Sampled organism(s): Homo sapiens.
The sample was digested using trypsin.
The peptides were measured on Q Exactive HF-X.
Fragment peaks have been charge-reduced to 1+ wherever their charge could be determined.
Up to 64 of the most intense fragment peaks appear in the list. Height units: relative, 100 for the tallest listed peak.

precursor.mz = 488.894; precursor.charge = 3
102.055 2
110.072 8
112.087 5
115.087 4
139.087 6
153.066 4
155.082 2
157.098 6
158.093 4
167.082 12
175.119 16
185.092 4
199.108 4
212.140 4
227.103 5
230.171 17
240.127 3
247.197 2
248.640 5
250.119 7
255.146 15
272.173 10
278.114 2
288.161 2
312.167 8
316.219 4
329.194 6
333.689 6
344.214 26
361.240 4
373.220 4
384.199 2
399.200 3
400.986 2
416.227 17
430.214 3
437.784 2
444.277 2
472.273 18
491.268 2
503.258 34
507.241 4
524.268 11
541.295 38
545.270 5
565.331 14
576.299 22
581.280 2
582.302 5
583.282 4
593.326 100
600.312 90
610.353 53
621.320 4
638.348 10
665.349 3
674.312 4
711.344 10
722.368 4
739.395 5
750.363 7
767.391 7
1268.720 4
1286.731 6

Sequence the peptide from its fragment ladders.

Precursor m/z 488.894 at 3+ works out to 1463.660 Da neutral mass.

y-ion ladder, read starting at the C-terminus, from H2O plus a proton (19.018):
y1 175.119: +156.101 = R
y2 272.173: +97.054 = P
y3 329.194: +57.021 = G
y4 416.227: +87.033 = S
y5 503.258: +87.031 = S
y6 600.312: +97.054 = P
Subtracting the last y ion from MH+: 864.36 = an unread stretch

Beginning at a proton (1.007), read the b ions from the N-terminus:
b1 344.214: +343.207 = N with the terminal +229.16
b2 472.273: +128.059 = Q

Across the two ladders, b 472.273 to the complement of y 600.312: 393.09 = an unread stretch

So far the sequence reads (tmt)-NQ[gap 393.09]PSSGPR, with masses in place of the unread parts.

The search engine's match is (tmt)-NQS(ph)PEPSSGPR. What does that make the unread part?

S(ph)PE accounts for the 393.09 gap (calc. 393.094).
Calculated mass 1463.661 Da; observed 1463.660 Da.

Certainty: very strong, 99%
Identified fragments: 600.312 is y_6, 541.295 is b_3-H3PO4, 503.258 is y_5, 344.214 is b_1, 472.273 is b_2, 416.227 is y_4, 230.171 is tag ion, 175.119 is y_1, 255.146 is y_2-NH3, 167.082 is PS-H2O internal, 711.344 is y_7-H2O, 638.348 is b_4-H3PO4, 272.173 is y_2, 312.167 is y_3-NH3, 767.391 is b_5-H3PO4, 157.098 is PS-CO internal, 329.194 is y_3, 112.087 is Imm-R-NH3, 227.103 is PE internal, 582.302 is y_6-H2O, 185.092 is PS internal, 316.219 is a_1, 158.093 is y_1-NH3, 583.282 is y_6-NH3, 199.108 is PE-CO internal, 399.200 is y_4-NH3, 102.055 is Imm-E, 155.082 is GP internal, 444.277 is a_2